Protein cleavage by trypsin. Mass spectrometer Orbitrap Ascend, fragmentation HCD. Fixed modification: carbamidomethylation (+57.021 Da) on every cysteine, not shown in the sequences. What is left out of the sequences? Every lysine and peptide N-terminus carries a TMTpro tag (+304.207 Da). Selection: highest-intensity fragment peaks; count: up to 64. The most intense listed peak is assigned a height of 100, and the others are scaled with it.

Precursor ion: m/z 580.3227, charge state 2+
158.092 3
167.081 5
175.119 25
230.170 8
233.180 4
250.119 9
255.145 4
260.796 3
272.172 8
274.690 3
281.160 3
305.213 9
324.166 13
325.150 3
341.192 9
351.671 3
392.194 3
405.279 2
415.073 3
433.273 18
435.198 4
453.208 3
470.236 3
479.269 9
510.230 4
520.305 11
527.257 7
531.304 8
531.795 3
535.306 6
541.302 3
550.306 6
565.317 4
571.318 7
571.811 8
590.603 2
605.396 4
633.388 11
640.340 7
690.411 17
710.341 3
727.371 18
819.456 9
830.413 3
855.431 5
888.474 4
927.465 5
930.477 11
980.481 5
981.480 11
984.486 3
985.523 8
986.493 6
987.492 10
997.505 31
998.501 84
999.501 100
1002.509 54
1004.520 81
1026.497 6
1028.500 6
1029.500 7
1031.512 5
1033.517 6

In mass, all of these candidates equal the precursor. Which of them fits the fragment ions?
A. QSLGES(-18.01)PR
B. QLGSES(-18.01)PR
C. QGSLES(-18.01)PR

A
b and y ions matched in the spectrum: 14 for A, 10 for B and 10 for C.

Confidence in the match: good, 90%
Annotated peaks: 158.092 is y1-NH3 | 175.119 is y1 | 255.145 is y2-NH3 | 272.172 is y2 | 305.213 is cleaved tag | 324.166 is y3-NH3 | 341.192 is y3 | 405.279 is a1 | 433.273 is b1 | 453.208 is y4-NH3 | 470.236 is y4 | 510.230 is y5-NH3 | 520.305 is b2 | 527.257 is y5 | 571.318 is parent-H2O 2+ | 571.811 is parent-NH3 2+ | 605.396 is a3 | 633.388 is b3 | 640.340 is y6 | 690.411 is b4 | 710.341 is y7-NH3 | 727.371 is y7 | 819.456 is b5 | 888.474 is b6 | 985.523 is b7